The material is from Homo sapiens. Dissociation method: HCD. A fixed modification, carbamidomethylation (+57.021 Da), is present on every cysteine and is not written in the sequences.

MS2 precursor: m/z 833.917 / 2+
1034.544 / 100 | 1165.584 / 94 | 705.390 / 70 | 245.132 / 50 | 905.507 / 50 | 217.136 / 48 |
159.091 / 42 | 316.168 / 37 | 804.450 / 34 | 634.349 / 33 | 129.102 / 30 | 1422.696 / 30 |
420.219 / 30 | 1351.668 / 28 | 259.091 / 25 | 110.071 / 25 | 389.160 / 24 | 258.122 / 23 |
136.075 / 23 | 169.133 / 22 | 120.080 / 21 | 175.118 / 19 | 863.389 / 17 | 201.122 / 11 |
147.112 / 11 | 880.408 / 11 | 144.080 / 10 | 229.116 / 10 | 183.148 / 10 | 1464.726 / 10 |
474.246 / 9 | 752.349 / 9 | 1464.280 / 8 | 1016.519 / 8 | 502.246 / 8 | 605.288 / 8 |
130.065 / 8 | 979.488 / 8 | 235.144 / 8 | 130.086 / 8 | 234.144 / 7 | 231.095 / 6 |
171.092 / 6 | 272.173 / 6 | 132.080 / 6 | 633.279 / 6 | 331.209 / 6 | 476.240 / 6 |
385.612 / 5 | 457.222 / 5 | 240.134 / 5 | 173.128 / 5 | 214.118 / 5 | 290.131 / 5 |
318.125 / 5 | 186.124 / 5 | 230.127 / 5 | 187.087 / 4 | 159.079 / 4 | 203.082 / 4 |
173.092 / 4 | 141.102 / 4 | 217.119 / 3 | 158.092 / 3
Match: IMAWMETVATISASR
How sure: 0.99
Mods: none; Calculated monoisotopic mass: 1665.8218 Da; Share of listed intensity explained: 70%; Protein: Acetyl-coenzyme A thioesterase (ACOT12, Q8WYK0); Precursor neutral mass: 1665.819 Da; Order taken from the database: I1-M2, T10-I11, S12-S14
Assigned peaks:
158.092 y(1)-NH3
159.091 immonium W
173.092 int(AT)
173.128 int(TV-CO)
175.118 y(1)
201.122 int(TV)
203.082 int(MA)
217.136 a(2)
230.127 int(AW-CO)
231.095 int(ET)
245.132 b(2)
258.122 int(AW)
290.131 int(WM-CO)
316.168 b(3)
318.125 int(WM)
389.160 int(MAW)
420.219 y(4)
502.246 b(4)
605.288 a(5)
633.279 b(5)
634.349 y(6)
705.390 y(7)
804.450 y(8)
863.389 b(7)
905.507 y(9)
1016.519 y(10)-H2O
1034.544 y(10)
1165.584 y(11)
1351.668 y(12)
1422.696 y(13)